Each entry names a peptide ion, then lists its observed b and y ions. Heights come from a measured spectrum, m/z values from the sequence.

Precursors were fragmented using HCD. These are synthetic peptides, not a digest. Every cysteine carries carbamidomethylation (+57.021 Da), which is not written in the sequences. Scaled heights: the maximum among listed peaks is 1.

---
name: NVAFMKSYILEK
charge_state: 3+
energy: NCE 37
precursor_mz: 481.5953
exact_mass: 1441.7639
ions:
- [147.113, 1.00, "y1"]
- [214.119, 0.42, "b2"]
- [276.155, 0.62, "y2"]
- [285.156, 0.10, "b3"]
- [346.183, 0.04, "b6^2"]
- [389.239, 0.90, "y3"]
- [440.761, 0.10, "y7^2"]
- [502.324, 0.40, "y4"]
- [506.281, 0.09, "y8^2"]
- [579.815, 0.16, "y9^2"]
- [615.334, 0.10, "y10^2"]
- [665.387, 0.25, "y5"]
- [752.419, 0.85, "y6"]
- [778.392, 0.03, "b7"]
- [880.514, 0.51, "y7"]
- [1011.554, 0.25, "y8"]

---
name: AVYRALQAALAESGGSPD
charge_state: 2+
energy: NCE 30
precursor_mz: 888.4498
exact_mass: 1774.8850
ions:
- [231.098, 1.00, "y2"]
- [318.130, 0.15, "y3"]
- [432.173, 0.01, "y5"]
- [472.769, 0.10, "b9^2"]
- [490.277, 0.03, "b4"]
- [519.205, 0.04, "y6"]
- [529.311, 0.07, "b10^2"]
- [561.314, 0.02, "b5"]
- [564.830, 0.03, "b11^2"]
- [629.351, 0.01, "b12^2"]
- [648.247, 0.02, "y7"]
- [672.867, 0.01, "b13^2"]
- [674.398, 0.03, "b6"]
- [719.284, 0.01, "y8"]
- [802.457, 0.08, "b7"]
- [832.368, 0.01, "y9"]
- [873.494, 0.08, "b8"]
- [944.531, 0.16, "b9"]
- [1057.615, 0.19, "b10"]
- [1128.652, 0.14, "b11"]
- [1257.695, 0.16, "b12"]
- [1344.727, 0.05, "b13"]
- [1401.749, 0.04, "b14"]
- [1458.770, 0.06, "b15"]
- [1545.802, 0.22, "b16"]

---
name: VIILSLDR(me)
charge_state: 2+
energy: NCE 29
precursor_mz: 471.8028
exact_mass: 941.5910
ions:
- [189.135, 0.09, "y1"]
- [213.160, 0.53, "b2"]
- [304.162, 0.02, "y2"]
- [326.244, 0.13, "b3"]
- [365.727, 0.01, "y6^2"]
- [417.246, 0.06, "y3"]
- [504.278, 0.50, "y4"]
- [617.362, 0.57, "y5"]
- [730.446, 1.00, "y6"]
- [843.530, 0.05, "y7"]

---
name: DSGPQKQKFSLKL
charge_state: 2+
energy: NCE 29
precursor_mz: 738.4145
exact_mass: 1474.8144
ions:
- [132.102, 0.01, "y1"]
- [203.066, 0.03, "b2"]
- [260.197, 0.62, "y2"]
- [357.140, 0.03, "b4"]
- [373.281, 0.08, "y3"]
- [460.313, 0.11, "y4"]
- [485.199, 0.07, "b5"]
- [508.762, 0.02, "b9^2"]
- [552.278, 0.06, "b10^2"]
- [607.381, 0.09, "y5"]
- [608.820, 0.06, "b11^2"]
- [608.874, 0.13, "y10^2"]
- [613.294, 0.05, "b6"]
- [637.385, 0.25, "y11^2"]
- [672.867, 1.00, "b12^2"]
- [680.901, 0.48, "y12^2"]
- [735.476, 0.08, "y6"]
- [741.353, 0.13, "b7"]
- [863.535, 0.09, "y7"]
- [869.448, 0.08, "b8"]
- [991.630, 0.09, "y8"]
- [1016.516, 0.08, "b9"]
- [1103.548, 0.08, "b10"]
- [1216.632, 0.20, "b11"]

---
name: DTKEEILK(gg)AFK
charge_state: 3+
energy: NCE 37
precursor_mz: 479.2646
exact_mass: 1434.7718
ions:
- [147.113, 0.49, "y1"]
- [183.113, 0.05, "y3^2"]
- [217.082, 0.08, "b2"]
- [294.181, 0.60, "y2"]
- [302.135, 0.02, "b5^2"]
- [304.182, 0.01, "y4^2"]
- [345.177, 0.12, "b3"]
- [360.724, 0.05, "y5^2"]
- [365.218, 0.76, "y3"]
- [474.219, 0.34, "b4"]
- [603.262, 0.89, "b5"]
- [607.356, 1.00, "y4"]
- [610.356, 0.03, "y9^2"]
- [716.346, 0.34, "b6"]
- [720.440, 0.45, "y5"]
- [829.430, 0.08, "b7"]
- [833.524, 0.03, "y6"]
- [962.567, 0.02, "y7"]
- [1091.609, 0.02, "y8"]

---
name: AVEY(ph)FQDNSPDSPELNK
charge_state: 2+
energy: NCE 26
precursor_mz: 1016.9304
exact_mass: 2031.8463
ions:
- [147.113, 0.11, "y1"]
- [171.113, 0.15, "b2"]
- [261.156, 0.24, "y2"]
- [300.155, 0.15, "b3"]
- [374.240, 0.23, "y3"]
- [503.282, 0.04, "y4"]
- [543.185, 0.45, "b4"]
- [600.335, 0.61, "y5"]
- [687.367, 0.30, "y6"]
- [690.253, 0.19, "b5"]
- [802.394, 0.09, "y7"]
- [818.312, 0.25, "b6"]
- [867.356, 0.03, "y14^2"]
- [899.447, 1.00, "y8"]
- [931.878, 0.13, "y15^2"]
- [933.339, 0.17, "b7"]
- [986.479, 0.48, "y9"]
- [1047.382, 0.12, "b8"]
- [1100.522, 0.28, "y10"]
- [1134.414, 0.32, "b9"]
- [1215.549, 0.51, "y11"]
- [1343.607, 0.29, "y12"]
- [1433.526, 0.07, "b12"]
- [1490.676, 0.33, "y13"]
- [1733.705, 0.04, "y14"]

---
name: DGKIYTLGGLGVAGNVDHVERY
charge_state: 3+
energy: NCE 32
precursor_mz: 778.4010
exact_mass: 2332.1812
ions:
- [182.081, 0.40, "y1"]
- [301.151, 0.45, "b3"]
- [338.182, 0.20, "y2"]
- [352.180, 0.15, "y5^2"]
- [396.219, 0.30, "b7^2"]
- [409.693, 0.10, "y6^2"]
- [414.235, 0.90, "b4"]
- [424.729, 0.05, "b8^2"]
- [467.225, 0.25, "y3"]
- [516.249, 0.10, "y8^2"]
- [538.293, 0.15, "b11^2"]
- [544.760, 0.25, "y9^2"]
- [566.293, 0.25, "y4"]
- [577.298, 0.40, "b5"]
- [580.278, 0.35, "y10^2"]
- [623.346, 0.05, "b13^2"]
- [629.812, 0.15, "y11^2"]
- [658.323, 0.40, "y12^2"]
- [678.346, 0.15, "b6"]
- [703.352, 0.65, "y5"]
- [714.865, 0.15, "y13^2"]
- [743.376, 0.30, "y14^2"]
- [771.887, 0.65, "y15^2"]
- [791.430, 0.15, "b7"]
- [818.379, 0.60, "y6"]
- [828.429, 0.45, "y16^2"]
- [878.952, 0.45, "y17^2"]
- [905.473, 0.35, "b9"]
- [917.448, 0.20, "y7"]
- [960.484, 0.65, "y18^2"]
- [1017.026, 0.15, "y19^2"]
- [1018.557, 0.10, "b10"]
- [1031.490, 0.15, "y8"]
- [1075.578, 0.35, "b11"]
- [1076.561, 0.15, "b21^2"]
- [1088.512, 0.80, "y9"]
- [1159.549, 1.00, "y10"]
- [1258.617, 0.15, "y11"]
- [1315.639, 0.30, "y12"]